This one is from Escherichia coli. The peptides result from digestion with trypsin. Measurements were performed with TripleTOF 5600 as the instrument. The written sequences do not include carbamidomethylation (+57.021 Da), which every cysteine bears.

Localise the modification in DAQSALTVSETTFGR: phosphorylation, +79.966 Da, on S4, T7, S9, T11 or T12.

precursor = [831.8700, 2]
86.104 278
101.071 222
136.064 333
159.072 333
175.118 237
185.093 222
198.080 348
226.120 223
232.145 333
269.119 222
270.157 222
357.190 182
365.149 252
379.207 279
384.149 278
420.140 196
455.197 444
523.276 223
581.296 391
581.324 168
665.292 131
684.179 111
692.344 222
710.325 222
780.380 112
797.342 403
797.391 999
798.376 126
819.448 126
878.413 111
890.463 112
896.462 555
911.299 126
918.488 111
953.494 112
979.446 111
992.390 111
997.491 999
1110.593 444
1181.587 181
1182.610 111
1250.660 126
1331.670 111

Localized to S4: DAQS(ph)ALTVSETTFGR. S4 fits y9 at 997.491 and y10 at 1110.593; the alternative, T7, fails to. Ion evidence (y7 at 797.391, y8 at 896.462 and y9 at 997.491) fits S4, not S9. Modification at S4 explains y7 at 797.391, y8 at 896.462 and y9 at 997.491; modification at T11 does not.

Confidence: very strong
Assignments:
- y1, 175.118
- y2, 232.145
- y3, 379.207
- y5, 581.296
- y7, 797.391
- y8, 896.462
- y9, 997.491
- y10, 1110.593
- y6-H2O, 692.344
- y12-H3PO4, 1250.660
- b4-H3PO4, 384.149
- b5-H3PO4, 455.197
- Imm-Q, 101.071